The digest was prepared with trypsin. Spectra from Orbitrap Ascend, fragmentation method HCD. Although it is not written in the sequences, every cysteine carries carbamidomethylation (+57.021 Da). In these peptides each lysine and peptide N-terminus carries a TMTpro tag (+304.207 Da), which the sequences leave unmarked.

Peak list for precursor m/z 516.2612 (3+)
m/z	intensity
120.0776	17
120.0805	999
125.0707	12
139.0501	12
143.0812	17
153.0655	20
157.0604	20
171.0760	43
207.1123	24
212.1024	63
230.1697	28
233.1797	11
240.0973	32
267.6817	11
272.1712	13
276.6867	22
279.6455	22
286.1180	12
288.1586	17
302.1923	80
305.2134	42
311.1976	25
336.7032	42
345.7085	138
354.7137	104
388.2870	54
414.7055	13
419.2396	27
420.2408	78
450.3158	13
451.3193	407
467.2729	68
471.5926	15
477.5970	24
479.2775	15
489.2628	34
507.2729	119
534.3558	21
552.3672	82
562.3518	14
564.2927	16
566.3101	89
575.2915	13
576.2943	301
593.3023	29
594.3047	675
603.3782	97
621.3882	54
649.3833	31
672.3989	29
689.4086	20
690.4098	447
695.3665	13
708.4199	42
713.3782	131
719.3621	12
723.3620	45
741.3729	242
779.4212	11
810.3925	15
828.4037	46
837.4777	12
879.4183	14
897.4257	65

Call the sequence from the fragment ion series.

Precursor (3+) at m/z 516.2612: neutral mass 1545.762 Da.

Take water plus a proton (19.018) as the start and read the y series from the C-terminus:
y1 451.3193: +432.3015 = K(+304.21)
y2 552.3672: +101.0479 = T
y3 719.3621: +166.9949 = S(+79.97)
MH+ minus the last y ion: 827.41 = an unassigned stretch

b series, read from the N-terminus, starting from a proton (1.007):
b1 420.2408: +419.2335 = D with the terminal +304.21
b2 507.2729: +87.0321 = S
b3 594.3047: +87.0318 = S
b4 741.3729: +147.0682 = F
b5 828.4037: +87.0308 = S
From: last b ion; to: whole peptide (MH+ - H2O); difference: 700.35 = an unassigned stretch

The matched peptide is DSSFSS[+79.9663]TK, calculated mass 1545.757 Da.

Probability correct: 95%
What each peak is:
y(1)	451.3193
y(2)	552.3672
y(2)++	276.6867
y(3)	719.3621
b(1)	420.2408
b(2)	507.2729
b(3)	594.3047
b(4)	741.3729
b(5)	828.4037
y(2)-H2O	534.3558
y(2)-H2O++	267.6817
y(3)-H3PO4	621.3882
y(3)-H3PO4++	311.1976
y(4)-H3PO4	708.4199
y(4)-H3PO4++	354.7137
b(2)-H2O	489.2628
b(3)-H2O	576.2943
b(4)-H2O	723.3620
b(5)-H2O	810.3925
b(6)-H3PO4	897.4257
a(2)	479.2775
a(3)	566.3101
a(4)	713.3782
imm(F)	120.0805
tag ion	305.2134